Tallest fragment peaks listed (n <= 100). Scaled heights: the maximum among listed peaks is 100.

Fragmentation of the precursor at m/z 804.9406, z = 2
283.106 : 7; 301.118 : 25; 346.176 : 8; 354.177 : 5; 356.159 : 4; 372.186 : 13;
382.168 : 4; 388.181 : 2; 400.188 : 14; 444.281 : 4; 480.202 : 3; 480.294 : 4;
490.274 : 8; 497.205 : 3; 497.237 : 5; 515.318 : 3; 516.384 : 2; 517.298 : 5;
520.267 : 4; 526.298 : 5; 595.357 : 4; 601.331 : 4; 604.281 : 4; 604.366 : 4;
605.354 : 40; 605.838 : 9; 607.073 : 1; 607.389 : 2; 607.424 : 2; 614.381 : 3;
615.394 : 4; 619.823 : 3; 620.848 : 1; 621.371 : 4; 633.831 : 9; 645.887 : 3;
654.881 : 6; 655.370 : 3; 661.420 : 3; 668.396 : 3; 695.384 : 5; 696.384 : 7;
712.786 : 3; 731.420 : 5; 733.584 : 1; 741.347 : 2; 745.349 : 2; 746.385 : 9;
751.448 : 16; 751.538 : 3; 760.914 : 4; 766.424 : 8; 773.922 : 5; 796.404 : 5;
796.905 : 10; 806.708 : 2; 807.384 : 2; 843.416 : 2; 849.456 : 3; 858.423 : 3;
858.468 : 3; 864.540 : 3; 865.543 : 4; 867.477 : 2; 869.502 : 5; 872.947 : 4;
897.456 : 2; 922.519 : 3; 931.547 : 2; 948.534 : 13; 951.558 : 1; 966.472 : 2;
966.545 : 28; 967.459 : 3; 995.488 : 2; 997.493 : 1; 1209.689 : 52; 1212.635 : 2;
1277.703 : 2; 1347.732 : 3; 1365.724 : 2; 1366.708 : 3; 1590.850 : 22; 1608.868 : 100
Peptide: EGNVPFTLHVATVPK
Posterior probability: 99%
Chemical formula: C74H117N19O21
Explained intensity: 59%
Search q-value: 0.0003
Measured neutral mass: 1607.867 Da
Residues the ladder does not order: E1-N3, F6-T7, P14-K15
Matched peaks: 444.281 = y_4 | 515.318 = y_5 | 614.381 = y_6 | 751.448 = y_7 | 864.540 = y_8 | 1209.689 = y_11 | 605.354 = y_11 2+ | 654.881 = y_12 2+ | 301.118 = b_3 | 400.188 = b_4 | 497.237 = b_5 | 745.349 = b_7 | 858.423 = b_8 | 995.488 = b_9 | 633.831 = b_12 2+ | 1365.724 = b_13 | 948.534 = y_9-NH3 | 645.887 = y_12-H2O 2+ | 731.420 = y_14-H2O 2+ | 283.106 = b_3-H2O | 382.168 = b_4-H2O | 480.202 = b_5-NH3 | 1347.732 = b_13-H2O | 372.186 = a_4 | 1608.868 = p | 346.176 = internal-PFT | 695.384 = internal-PFTLHV

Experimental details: Digestion of the proteins employed trypsin.